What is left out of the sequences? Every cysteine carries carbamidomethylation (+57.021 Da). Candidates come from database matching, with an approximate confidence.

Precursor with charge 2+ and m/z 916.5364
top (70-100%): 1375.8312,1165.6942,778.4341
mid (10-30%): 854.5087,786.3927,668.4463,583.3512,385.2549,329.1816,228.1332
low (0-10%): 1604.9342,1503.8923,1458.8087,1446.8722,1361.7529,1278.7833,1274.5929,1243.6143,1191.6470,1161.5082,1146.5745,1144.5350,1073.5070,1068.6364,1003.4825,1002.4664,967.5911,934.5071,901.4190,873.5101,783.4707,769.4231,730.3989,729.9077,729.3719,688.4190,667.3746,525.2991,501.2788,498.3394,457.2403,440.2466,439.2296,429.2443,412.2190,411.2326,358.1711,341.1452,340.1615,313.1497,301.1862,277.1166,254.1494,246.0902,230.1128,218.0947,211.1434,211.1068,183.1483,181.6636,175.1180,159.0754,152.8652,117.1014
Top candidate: VQTGAPLPTLADAVLPLR (prob. 0.99)
PTMs: none; Chemical formula: C83H142N22O24; Theoretical neutral mass: 1831.0567 Da; Backbone bonds with an ion: 14 of 17; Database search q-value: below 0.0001; Protein match: Molybdopterin molybdenumtransferase 1 (moeA1, P9WJQ7); Organism: Mycobacterium tuberculosis; Neutral mass: 1831.058 Da
Fragment matches: internal TG 159.0754 | y1 175.1180 | internal PL-CO 183.1483 | b2-NH3 211.1068 | internal PL 211.1434 | b2 228.1332 | internal QT 230.1128 | a3 301.1862 | b3 329.1816 | internal QTGA 358.1711 | y3 385.2549 | a5 429.2443 | b5-H2O 439.2296 | b5 457.2403 | y4 498.3394 | y11²⁺ 583.3512 | b7 667.3746 | y6 668.4463 | y13²⁺ 688.4190 | y7 783.4707 | y8 854.5087 | y9 967.5911 | y10 1068.6364 | y11 1165.6942 | y12 1278.7833 | y13 1375.8312 | y14 1446.8722 | y15 1503.8923 | y16 1604.9342
Likely interfering peptide: FEPPGIGTVGNAFVSALR, charge 2, m/z 916.49; its peaks: b2 277.1166 | y9 934.5071 | y12 1191.6470 | y14 1361.7529 | y15 1458.8087

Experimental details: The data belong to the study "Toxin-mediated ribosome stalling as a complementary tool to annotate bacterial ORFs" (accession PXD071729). The sample under study is from Mycobacterium tuberculosis H37Rv. Protease used: trypsin. MS/MS acquired on Orbitrap Eclipse.